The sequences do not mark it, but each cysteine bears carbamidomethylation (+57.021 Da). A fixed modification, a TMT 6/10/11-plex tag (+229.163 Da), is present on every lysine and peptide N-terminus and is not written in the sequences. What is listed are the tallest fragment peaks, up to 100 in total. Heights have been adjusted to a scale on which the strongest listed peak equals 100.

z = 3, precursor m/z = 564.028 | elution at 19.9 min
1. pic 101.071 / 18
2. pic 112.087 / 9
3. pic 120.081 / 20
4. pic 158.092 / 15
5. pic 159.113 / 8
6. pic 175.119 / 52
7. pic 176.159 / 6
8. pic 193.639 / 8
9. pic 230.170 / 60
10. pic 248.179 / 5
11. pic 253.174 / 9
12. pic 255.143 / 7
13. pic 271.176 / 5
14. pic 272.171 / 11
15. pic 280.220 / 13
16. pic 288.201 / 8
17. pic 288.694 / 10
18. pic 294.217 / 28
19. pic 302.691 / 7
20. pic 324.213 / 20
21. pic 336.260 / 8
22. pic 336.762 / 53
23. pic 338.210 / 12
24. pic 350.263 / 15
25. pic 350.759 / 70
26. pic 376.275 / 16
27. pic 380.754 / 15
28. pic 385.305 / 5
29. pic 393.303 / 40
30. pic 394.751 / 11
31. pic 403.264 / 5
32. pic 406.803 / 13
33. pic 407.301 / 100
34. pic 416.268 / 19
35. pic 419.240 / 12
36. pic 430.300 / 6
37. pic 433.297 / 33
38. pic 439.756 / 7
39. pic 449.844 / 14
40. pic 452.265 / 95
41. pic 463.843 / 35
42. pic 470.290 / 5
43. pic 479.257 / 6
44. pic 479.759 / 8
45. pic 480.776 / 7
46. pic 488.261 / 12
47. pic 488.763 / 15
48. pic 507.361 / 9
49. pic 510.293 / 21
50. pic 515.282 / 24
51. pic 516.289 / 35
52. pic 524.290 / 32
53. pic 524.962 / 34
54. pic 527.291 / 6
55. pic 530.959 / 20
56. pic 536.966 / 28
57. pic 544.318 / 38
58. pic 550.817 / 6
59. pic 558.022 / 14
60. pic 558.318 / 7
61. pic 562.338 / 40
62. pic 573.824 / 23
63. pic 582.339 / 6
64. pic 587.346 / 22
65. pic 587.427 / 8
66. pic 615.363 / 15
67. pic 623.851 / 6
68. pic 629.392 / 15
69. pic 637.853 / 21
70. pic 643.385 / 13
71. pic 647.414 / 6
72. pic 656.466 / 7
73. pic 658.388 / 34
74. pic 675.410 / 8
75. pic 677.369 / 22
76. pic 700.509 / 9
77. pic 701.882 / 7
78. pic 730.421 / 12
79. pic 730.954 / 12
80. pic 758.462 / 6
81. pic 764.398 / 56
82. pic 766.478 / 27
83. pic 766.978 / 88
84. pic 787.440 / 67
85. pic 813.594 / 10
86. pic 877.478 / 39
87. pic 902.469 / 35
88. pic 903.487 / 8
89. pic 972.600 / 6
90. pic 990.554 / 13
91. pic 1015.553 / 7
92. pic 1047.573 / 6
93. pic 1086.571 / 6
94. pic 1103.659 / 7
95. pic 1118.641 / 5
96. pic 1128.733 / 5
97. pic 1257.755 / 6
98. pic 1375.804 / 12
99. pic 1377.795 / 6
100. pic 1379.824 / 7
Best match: KIILSDEGK
Probability: 0.99
Modifications: only the fixed ones
Molecular formula: C68[13C]12H139N14[15N]3O21
Calculated mass: 1689.0645 Da
Intensity explained: 30%
Assignments: {"230.17": "cleaved tag", "294.22": "b1++", "350.76": "b2++", "376.28": "y1", "407.30": "b3++", "416.27": "y2-NH3", "433.30": "y2", "463.84": "b4++", "507.36": "b5++", "558.02": "parent-H2O+++", "562.34": "y3", "587.43": "b1", "629.39": "b7++", "677.37": "y4", "700.51": "b2", "764.40": "y5", "813.59": "b3", "877.48": "y6", "1128.73": "b6"}

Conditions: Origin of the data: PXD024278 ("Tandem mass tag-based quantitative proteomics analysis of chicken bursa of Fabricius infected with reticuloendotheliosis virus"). Origin (species): Gallus gallus. Recorded for this sample: strain: specific-pathogen-free chicken; material: bursa of Fabricius; fraction: 5. The enzyme used for digestion was trypsin. Data were collected with HCD fragmentation on Q Exactive Plus.